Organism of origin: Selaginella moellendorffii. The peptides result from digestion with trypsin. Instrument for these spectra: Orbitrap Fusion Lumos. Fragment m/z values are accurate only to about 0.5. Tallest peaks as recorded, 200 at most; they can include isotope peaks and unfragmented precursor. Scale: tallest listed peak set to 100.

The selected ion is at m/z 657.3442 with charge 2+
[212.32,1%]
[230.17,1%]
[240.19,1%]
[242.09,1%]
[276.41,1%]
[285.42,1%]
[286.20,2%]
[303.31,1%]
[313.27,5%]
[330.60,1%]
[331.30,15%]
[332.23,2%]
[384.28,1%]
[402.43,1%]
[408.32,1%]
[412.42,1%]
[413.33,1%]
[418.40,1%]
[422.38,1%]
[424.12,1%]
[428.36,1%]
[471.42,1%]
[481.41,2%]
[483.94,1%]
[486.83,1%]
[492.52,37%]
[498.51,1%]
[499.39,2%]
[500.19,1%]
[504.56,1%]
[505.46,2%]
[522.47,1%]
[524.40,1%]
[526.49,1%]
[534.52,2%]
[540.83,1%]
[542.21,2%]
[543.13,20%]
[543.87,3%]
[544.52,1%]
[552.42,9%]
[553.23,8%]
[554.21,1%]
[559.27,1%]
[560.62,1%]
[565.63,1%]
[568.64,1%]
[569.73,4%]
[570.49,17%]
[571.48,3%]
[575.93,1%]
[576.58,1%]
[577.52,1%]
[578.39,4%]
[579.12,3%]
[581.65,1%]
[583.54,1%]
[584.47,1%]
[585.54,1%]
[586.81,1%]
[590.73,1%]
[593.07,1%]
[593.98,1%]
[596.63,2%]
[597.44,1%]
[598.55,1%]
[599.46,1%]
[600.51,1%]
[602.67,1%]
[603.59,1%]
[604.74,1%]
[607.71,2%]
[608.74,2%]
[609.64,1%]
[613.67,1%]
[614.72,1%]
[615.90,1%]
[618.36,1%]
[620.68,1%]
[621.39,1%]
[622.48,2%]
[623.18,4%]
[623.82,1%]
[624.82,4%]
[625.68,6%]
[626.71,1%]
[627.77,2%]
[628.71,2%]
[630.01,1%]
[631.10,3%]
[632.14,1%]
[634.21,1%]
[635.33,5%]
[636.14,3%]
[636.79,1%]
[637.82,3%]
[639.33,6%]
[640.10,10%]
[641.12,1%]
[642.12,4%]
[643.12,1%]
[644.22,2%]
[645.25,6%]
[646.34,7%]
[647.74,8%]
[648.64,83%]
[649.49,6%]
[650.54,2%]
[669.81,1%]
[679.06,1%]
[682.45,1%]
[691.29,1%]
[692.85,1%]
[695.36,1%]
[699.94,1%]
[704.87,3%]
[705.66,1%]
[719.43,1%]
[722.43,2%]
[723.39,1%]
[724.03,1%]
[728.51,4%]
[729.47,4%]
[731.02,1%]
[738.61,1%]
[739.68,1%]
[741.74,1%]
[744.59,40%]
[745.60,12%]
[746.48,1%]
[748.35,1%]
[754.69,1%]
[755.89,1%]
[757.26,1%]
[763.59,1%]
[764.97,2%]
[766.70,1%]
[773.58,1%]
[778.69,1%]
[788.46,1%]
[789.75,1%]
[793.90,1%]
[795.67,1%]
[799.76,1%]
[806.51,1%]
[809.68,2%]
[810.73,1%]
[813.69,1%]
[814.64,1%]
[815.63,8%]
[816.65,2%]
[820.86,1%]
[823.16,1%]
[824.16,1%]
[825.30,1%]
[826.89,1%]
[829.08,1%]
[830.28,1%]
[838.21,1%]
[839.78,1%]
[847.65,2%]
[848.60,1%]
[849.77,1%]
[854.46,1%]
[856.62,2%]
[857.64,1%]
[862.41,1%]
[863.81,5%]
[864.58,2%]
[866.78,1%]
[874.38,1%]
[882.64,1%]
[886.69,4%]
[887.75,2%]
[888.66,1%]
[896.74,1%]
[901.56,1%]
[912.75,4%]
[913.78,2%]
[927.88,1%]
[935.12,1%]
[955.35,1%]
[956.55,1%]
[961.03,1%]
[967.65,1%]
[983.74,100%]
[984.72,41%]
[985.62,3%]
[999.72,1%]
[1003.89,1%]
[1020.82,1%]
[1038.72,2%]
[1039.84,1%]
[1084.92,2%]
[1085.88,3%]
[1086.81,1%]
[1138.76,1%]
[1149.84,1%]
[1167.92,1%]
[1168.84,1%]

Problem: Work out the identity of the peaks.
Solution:
* 983.74 = y11
* 648.64 = precursor-H2O²⁺
* 984.72 = y11 M+1
* 744.59 = y8
* 492.52 = y11²⁺
* 543.13 = y12²⁺
* 570.49 = b7
* 331.30 = b4
* 745.60 = y8 M+1
* 552.42 = b7-H2O
* 815.63 = y9
* 313.27 = b4-H2O
* 886.69 = y10
* 571.48 = b7 M+1
* 499.39 = b6
* 481.41 = b6-H2O
* 816.65 = y9 M+1
* 887.75 = y10 M+1
* 500.19 = b6 M+1

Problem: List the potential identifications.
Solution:
#1 SAATPAAPAASAATR (99%)

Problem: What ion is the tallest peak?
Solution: That's y11 at m/z 983.74, in other words the last 11 residues (PAAPAASAATR), charge 1+.

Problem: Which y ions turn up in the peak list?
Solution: y8, y9, y10, y11 and y12.